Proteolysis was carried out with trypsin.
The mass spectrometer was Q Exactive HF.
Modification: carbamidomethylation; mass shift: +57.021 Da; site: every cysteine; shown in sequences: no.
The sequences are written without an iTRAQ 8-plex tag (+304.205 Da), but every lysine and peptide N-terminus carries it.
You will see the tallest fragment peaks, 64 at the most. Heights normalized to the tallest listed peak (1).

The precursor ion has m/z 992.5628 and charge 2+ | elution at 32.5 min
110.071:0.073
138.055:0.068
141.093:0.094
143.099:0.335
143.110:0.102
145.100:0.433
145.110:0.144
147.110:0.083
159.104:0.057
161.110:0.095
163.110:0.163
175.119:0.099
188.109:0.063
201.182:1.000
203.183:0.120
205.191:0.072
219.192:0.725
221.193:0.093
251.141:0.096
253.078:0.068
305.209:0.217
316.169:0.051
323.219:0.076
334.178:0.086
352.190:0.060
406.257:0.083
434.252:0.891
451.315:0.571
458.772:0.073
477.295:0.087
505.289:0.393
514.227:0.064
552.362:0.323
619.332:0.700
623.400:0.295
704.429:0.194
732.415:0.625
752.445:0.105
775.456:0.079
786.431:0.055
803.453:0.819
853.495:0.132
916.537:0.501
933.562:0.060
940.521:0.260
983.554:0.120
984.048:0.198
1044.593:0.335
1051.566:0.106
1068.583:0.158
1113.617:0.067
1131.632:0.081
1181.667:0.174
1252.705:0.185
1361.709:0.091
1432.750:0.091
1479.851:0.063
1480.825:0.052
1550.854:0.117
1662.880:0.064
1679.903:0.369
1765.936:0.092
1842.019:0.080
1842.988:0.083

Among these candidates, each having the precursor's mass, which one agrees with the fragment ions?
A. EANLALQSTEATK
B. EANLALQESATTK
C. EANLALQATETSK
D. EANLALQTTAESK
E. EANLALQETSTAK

A fits best.

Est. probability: 0.99
Labelled peaks: 305.209 (whole tag); 406.257 (a1); 434.252 (b1); 451.315 (y1); 477.295 (a2); 505.289 (b2); 552.362 (y2); 619.332 (b3); 623.400 (y3); 732.415 (b4); 752.445 (y4); 775.456 (a5); 786.431 (b5-NH3); 803.453 (b5); 853.495 (y5); 916.537 (b6); 940.521 (y6); 983.554 (precursor-H2O(2+)); 984.048 (precursor-NH3(2+)); 1044.593 (b7); 1051.566 (y7-NH3); 1068.583 (y7); 1113.617 (b8-H2O); 1131.632 (b8); 1181.667 (y8); 1252.705 (y9); 1361.709 (b10); 1432.750 (b11); 1550.854 (y12)